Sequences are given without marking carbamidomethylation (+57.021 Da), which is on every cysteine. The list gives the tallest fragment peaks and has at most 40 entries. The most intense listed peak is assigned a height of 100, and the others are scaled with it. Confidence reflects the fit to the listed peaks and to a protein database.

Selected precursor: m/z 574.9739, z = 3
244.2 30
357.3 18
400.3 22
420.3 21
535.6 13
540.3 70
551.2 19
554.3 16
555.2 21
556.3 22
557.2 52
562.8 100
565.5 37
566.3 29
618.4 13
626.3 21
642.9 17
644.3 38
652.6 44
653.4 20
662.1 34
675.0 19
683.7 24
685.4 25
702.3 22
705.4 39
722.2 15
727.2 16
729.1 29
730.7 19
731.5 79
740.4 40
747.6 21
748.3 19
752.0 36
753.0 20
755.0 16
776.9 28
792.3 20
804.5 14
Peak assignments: 244.2 = y2 | 357.3 = y3 | 685.4 = y6 | 540.3 = y10^2 | 618.4 = y12^2 | 776.9 = y15^2 | 644.3 = b7 | 683.7 = b14^2 | 740.4 = b15^2 | 554.3 = y5-18 | 555.2 = y5-17 | 626.3 = b7-18 | 675.0 = b14-18^2 | 731.5 = b8 or b15-18^2
Best hit: LGSMVGVSSGYIQSLPK
Estimated probability: 90%
Calculated monoisotopic mass: 1721.9022 Da
Mass error: -1.4 ppm
Bond coverage: 6 of 16
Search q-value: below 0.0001
Residues whose order the peaks leave open: L1-G2, S3-V5, G6-V7, S8-Y11, I12-S14, P16-K17

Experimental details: The sample under study is from Magallana gigas. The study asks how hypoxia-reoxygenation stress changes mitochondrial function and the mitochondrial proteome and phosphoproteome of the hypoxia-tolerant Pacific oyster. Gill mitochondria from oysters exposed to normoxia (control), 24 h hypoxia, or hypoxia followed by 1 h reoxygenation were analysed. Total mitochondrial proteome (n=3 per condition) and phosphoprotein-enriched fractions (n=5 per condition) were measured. Enzyme used for proteolysis: trypsin. Expect fragment mass errors of up to 0.5 m/z.